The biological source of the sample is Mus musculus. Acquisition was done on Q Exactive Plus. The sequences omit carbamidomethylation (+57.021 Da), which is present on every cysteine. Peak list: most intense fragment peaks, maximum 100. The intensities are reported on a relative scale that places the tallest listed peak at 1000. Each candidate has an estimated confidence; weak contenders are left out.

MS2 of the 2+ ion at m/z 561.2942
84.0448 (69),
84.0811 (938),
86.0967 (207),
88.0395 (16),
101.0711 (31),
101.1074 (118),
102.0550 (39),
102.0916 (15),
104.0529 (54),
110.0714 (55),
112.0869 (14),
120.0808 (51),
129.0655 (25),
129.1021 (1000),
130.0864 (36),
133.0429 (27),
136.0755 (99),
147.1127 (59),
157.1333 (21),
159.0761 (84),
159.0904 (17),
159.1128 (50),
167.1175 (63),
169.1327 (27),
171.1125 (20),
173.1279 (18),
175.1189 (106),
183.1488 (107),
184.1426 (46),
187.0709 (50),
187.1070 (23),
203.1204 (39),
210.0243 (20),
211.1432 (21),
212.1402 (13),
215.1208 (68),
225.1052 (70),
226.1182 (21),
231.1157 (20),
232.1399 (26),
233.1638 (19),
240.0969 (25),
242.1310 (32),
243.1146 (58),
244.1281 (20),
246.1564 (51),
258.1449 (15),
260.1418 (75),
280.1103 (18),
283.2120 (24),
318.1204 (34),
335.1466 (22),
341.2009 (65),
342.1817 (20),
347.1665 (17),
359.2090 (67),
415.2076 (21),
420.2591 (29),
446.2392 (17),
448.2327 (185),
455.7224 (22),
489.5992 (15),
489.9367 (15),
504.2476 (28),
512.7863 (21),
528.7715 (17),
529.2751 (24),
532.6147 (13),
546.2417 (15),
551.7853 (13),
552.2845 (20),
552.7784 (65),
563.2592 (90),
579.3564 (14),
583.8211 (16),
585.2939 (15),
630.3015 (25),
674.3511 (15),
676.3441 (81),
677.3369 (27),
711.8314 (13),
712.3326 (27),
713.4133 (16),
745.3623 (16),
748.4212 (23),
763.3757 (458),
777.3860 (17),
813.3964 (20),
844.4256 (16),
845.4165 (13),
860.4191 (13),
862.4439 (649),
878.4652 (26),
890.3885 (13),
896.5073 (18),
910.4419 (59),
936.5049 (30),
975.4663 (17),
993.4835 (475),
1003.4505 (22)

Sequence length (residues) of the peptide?
9 residues long.

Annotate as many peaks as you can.
y1 +R = 175.12 | y2 +C = 335.15 | y3 +I = 448.23 | y4 +D = 563.26 | y5 +L = 676.34 | y6 +S = 763.38 | y7 +V = 862.44 | y8 +M = 993.48 | b2 +KM = 260.14 | b3 +V = 359.21 | b4 +S = 446.24 | b6 +LD = 674.35 | y2-NH3 = 318.12 | y6-H2O = 745.36 | y7-H2O = 844.43 | y7-NH3 = 845.42 | y8-H2O = 975.47 | b2-H2O = 242.13 | b2-NH3 = 243.11 | b3-H2O = 341.20 | b3-NH3 = 342.18 | a1 = 101.11 | p-H2O^2+ = 552.28 | p-NH3^2+ = 552.78 | int VS-CO = 159.11 | int VS = 187.11 | int MV-CO = 203.12 | int MV = 231.12 | Imm-K-NH3 = 84.08 | Imm-L/I = 86.10 | Imm-D = 88.04 | Imm-M = 104.05 | Imm-R-NH3 = 112.09 | Imm-C(cam) = 133.04 | y5 isotope = 677.34

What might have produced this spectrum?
{"KMVSLDICR": "99%"}